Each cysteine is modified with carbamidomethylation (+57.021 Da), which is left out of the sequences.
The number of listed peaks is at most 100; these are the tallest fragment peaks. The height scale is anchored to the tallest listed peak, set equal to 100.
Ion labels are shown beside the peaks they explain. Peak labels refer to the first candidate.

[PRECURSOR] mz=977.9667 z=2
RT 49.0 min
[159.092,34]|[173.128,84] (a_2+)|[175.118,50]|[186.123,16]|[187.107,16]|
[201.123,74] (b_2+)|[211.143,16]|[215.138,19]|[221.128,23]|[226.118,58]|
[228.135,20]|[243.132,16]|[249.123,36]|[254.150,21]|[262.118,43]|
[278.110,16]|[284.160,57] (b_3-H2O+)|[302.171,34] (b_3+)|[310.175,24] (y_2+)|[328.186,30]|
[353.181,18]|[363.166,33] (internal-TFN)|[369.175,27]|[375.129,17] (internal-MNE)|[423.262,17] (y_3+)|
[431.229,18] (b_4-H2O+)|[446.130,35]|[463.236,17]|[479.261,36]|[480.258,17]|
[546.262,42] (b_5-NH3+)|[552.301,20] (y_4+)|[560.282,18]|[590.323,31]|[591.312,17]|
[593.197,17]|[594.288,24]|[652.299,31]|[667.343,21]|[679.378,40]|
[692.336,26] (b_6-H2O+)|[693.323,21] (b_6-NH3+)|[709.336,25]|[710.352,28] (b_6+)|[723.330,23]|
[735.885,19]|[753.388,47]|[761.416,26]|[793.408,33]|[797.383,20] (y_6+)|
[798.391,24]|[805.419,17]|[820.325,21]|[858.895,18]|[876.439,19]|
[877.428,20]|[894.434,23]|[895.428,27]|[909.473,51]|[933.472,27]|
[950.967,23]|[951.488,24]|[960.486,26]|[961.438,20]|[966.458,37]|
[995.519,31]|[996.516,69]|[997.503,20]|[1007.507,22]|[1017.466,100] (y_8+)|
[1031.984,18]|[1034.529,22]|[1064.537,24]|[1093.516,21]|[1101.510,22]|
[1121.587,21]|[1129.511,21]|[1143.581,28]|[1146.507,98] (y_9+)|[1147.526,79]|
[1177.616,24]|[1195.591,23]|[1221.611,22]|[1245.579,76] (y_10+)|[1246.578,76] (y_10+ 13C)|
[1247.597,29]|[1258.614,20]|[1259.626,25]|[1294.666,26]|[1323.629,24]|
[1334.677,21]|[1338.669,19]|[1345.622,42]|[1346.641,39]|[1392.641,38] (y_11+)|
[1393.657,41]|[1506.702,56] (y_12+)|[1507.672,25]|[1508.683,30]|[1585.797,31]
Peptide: SITFNFVEGYMNELYK - 99%
PTMs: none
Molecular formula: C91H131N19O27S
Monoisotopic mass: 1953.9183 Da
Error: +0.3 ppm
Backbone bonds with an ion: 11 of 15
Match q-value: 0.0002
Neutral mass: 1953.919 Da
Stretches of unproven order: S1-I2, G9-Y10, M11-N12, Y15-K16

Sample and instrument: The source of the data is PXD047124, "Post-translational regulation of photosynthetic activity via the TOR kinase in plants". Source organism: Nicotiana benthamiana. Conditions of this sample: material: leaf; treatment: biotin labelling; time: 30 min; extract: streptavidin enrichment of biotinylated proteins. Proteins were cut into peptides with trypsin. Instrument: Q Exactive; fragmentation: HCD.